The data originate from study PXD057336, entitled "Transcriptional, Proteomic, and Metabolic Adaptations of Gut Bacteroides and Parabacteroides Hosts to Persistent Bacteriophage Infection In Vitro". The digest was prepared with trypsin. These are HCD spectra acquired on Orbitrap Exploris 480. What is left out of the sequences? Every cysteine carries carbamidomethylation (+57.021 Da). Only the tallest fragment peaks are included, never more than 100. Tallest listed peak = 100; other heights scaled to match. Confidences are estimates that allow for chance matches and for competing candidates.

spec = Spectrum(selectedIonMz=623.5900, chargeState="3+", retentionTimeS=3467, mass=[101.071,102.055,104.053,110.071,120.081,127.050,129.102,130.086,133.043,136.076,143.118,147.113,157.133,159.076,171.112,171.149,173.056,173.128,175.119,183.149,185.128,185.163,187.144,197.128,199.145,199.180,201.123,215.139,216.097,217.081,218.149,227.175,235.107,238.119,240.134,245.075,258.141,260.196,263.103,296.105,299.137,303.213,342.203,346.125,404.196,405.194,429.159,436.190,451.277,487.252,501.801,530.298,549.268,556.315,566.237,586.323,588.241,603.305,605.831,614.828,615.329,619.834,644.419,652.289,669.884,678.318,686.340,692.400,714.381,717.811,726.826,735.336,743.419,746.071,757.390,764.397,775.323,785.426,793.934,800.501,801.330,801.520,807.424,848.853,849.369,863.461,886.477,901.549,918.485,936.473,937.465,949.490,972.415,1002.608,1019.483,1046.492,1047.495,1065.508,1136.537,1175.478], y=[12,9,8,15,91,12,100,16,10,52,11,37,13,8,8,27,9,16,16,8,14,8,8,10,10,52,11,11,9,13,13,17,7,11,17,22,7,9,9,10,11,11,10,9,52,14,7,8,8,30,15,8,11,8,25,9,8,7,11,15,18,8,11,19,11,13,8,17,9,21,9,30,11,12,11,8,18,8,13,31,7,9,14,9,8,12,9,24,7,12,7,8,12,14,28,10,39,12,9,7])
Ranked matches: {"GDFDMKDVCDHLCEK": "confident"}
Chemical formula: C76H117N21O28S3 | Calculated mass: 1867.7539 Da | Mass error: -3.1 ppm | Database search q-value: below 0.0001 | Measured neutral mass: 1867.748 Da | Residues the ladder does not order: G1-D2, D7-H11, C13-E14
Annotated peaks: 147.113 is y1, 436.190 is y3, 549.268 is y4, 1175.478 is y9, 588.241 is y9++, 652.289 is y10++, 717.811 is y11++, 775.323 is y12++, 848.853 is y13++, 566.237 is y13+++, 173.056 is b2, 129.102 is y1-H2O, 130.086 is y1-NH3, 258.141 is y2-H2O, 102.055 is E immonium, 104.053 is M immonium, 110.071 is H immonium, 120.081 is F immonium, 133.043 is C(cam) immonium